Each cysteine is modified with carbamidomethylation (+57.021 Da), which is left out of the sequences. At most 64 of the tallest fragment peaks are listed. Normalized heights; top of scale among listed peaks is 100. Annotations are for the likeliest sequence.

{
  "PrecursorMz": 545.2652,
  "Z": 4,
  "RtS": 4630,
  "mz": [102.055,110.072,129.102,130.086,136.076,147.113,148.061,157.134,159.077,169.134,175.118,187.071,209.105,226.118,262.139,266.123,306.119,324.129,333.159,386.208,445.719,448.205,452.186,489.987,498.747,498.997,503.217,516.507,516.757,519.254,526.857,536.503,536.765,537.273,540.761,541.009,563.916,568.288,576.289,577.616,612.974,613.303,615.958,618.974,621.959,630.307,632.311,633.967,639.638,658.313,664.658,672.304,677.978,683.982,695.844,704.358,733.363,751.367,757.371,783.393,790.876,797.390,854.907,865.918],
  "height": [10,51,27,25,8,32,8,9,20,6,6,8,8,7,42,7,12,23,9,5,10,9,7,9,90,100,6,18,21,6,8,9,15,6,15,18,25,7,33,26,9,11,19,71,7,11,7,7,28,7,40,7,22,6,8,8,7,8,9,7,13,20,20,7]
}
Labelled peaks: 498.997: y(17)++++ iso1, 498.747: y(17)++++, 618.974: y(16)+++, 110.072: Imm-H, 262.139: y(2), 664.658: y(17)+++, 576.289: y(15)+++, 147.113: y(1), 639.638: b(17)+++, 129.102: y(1)-H2O, 577.616: b(15)+++, 130.086: y(1)-NH3, 324.129: b(3), 677.978: b(18)+++, 516.757: y(18)++++ iso1, 159.077: a(2), 516.507: y(18)++++, 541.009: precursor-NH3++++, 540.761: precursor-H2O++++, 306.119: b(3)-H2O, 102.055: Imm-E, 757.371: y(13)++, 333.159: b(6)++, 448.205: y(4), 209.105: internal AH, 187.071: b(2), 452.186: b(4), 658.313: y(11)++, 266.123: internal HQ, 865.918: b(15)++
Plausible peptides:
* DAHQGRPTWALRPEDGEDK (prob. 90%)
Matched intensity: 71% | Source protein: Mitotic interactor and substrate of PLK1 (MISP, Q8IVT2) | Location: 101-119 | Measured neutral mass: 2177.032 Da | Residues the ladder does not order: G5-R6, P7-T8, W9-D15, G16-E17

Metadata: The sample analysed here came from Homo sapiens. Experimental condition: material: colorectal tissue, microdissected cells (FFPE); clinical group: cancer. The proteins had been digested by trypsin. Fragmentation by HCD.